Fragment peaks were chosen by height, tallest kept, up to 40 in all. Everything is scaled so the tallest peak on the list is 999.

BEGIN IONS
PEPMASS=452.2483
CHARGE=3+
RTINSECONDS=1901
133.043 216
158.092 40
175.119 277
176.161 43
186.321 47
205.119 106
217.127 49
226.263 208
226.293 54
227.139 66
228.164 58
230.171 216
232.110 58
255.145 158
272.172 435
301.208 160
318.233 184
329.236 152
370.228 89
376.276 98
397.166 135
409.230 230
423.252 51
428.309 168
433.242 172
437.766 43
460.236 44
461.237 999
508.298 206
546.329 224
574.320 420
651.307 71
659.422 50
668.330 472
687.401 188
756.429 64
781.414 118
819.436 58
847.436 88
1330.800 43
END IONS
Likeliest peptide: [TMT6plex]-AC[Carbamidomethyl]ILC[Carbamidomethyl]VHPR
Reliability: confident
Not ruled out: none
PTMs: a TMT 6/10/11-plex tag on the N-terminus, carbamidomethylation on C2 and carbamidomethylation on C5
Molecular formula: C55[13C]4H100N17[15N]O14S2
Share of listed intensity explained: 76%
Backbone bonds with an ion: 8 of 8
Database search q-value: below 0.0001
Protein: Protein RRP5 homolog (PDCD11, Q14690)
Residues: 329-337
Observed mass: 1353.723 Da
Peak annotations: {"Imm-C(cam)": 133.043, "y1-NH3": 158.092, "y1": 175.119, "y3++": 205.119, "intact tag": 230.171, "y2-NH3": 255.145, "y2": 272.172, "b1": 301.208, "C[Carbamidomethyl]VH internal": 397.166, "y3": 409.230, "a2": 433.242, "b2": 461.237, "y4": 508.298, "a3": 546.329, "b3": 574.320, "y5-NH3": 651.307, "y5": 668.330, "b4": 687.401, "y6": 781.414, "a5": 819.436, "b5": 847.436}

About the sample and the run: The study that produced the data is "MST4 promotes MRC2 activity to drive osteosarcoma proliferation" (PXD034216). Sample from Homo sapiens. Experimental condition: strain: SaOS-2; material: osteosarcoma cells; tmt mix: MST4 overexpression and empty vector control, three replicates each. Digestion: trypsin. The mass spectrometer used was Orbitrap Fusion, with HCD as the fragmentation method.